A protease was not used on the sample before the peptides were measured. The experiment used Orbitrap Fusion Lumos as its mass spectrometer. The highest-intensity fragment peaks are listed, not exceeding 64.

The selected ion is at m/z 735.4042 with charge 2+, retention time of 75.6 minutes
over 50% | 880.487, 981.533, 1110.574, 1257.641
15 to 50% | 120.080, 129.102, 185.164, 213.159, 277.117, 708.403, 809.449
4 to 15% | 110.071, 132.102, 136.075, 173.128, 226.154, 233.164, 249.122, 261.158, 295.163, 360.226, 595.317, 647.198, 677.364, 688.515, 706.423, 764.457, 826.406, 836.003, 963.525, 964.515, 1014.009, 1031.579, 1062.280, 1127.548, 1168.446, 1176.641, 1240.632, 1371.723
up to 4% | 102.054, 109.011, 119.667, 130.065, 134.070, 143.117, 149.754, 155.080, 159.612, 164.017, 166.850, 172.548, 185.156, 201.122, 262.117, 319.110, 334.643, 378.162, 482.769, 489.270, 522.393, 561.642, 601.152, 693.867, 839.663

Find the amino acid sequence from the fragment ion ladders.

Since the precursor at m/z 735.4042 has charge 2+, its neutral mass is 1468.794 Da.

y series, read from the C-terminus, starting from water plus a proton (19.018):
y1 132.102: +113.084 = L/I
y2 295.163: +163.061 = Y
y? 595.317: +300.154 = residues not identified by this step
y? 708.403: +113.086 = L/I
y? 809.449: +101.046 = T
y? 880.487: +71.038 = A
y? 981.533: +101.046 = T
y? 1110.574: +129.041 = E
y? 1257.641: +147.067 = F
MH+ exceeds the last y ion by 212.16, corresponding to a gap that fits L/I + V (order open)

b ladder, starting at 1.007 for a proton, read from the N-terminus:
b2 213.159: +212.152 = a gap that fits L/I + V (order open)
b3 360.226: +147.067 = F
b4 489.270: +129.044 = E
b? 1031.579: +542.309 = residues not identified by this step

Given the precursor mass, the b ion at 1031.579 and the y ion at 595.317 break bonds that are 156.09 apart: R
Given the precursor mass, the b ion at 1031.579 and the y ion at 295.163 break bonds that are 144.07 apart: a gap that fits G + S (order open)

Putting the steps together: (212.152 Da)FETATLR(144.07 Da)YL. This is not a full sequence. L is written for L/I.

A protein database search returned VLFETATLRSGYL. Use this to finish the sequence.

Gap 212.152 -> VL (212.152)
Gap 144.07 -> SG (144.053)
Its calculated mass is 1468.793 Da, and the precursor gives 1468.794.

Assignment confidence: 0.99
Identified fragments:
  132.102 y1
  295.163 y2
  595.317 y5
  708.403 y6
  809.449 y7
  880.487 y8
  981.533 y9
  1110.574 y10
  1257.641 y11
  213.159 b2
  360.226 b3
  489.270 b4
  1031.579 b9
  963.525 y9-H2O
  964.515 y9-NH3
  185.164 a2
  233.164 int. LF-CO
  249.122 int. FE-CO
  261.158 int. LF
  277.117 int. FE
  378.162 int. FET
  102.054 imm E
  120.080 imm F
  136.075 imm Y